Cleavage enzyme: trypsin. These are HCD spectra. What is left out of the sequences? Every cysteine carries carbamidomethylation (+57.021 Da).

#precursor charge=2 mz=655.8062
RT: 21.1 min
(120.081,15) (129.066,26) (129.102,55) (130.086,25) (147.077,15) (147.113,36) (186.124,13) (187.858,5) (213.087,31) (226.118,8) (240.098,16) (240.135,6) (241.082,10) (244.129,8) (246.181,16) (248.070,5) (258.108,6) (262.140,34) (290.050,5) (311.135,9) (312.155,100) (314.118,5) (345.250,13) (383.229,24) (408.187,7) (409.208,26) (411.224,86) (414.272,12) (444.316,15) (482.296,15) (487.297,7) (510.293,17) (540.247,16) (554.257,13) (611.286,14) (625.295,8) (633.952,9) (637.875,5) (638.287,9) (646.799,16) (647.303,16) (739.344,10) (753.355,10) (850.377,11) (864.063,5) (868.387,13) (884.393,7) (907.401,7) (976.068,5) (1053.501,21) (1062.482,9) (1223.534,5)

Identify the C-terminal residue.
Lysine, symbol K.

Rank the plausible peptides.
1. EQGKEQAMFDK	0.99

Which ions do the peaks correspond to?
120.081 is F immonium; 129.102 is y1-H2O; 130.086 is y1-NH3; 147.113 is y1; 240.098 is b2-H2O; 241.082 is b2-NH3; 244.129 is y2-H2O; 258.108 is b2; 262.140 is y2; 409.208 is y3; 540.247 is y4; 554.257 is b5-H2O; 611.286 is y5; 646.799 is precursor-H2O++; 647.303 is precursor-H2O++ iso1; 739.344 is y6; 753.355 is b7-H2O; 850.377 is y7-H2O; 868.387 is y7; 884.393 is b8-H2O; 1053.501 is y9

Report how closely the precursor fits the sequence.
Expected m/z 655.8059; deviation +0.5 ppm.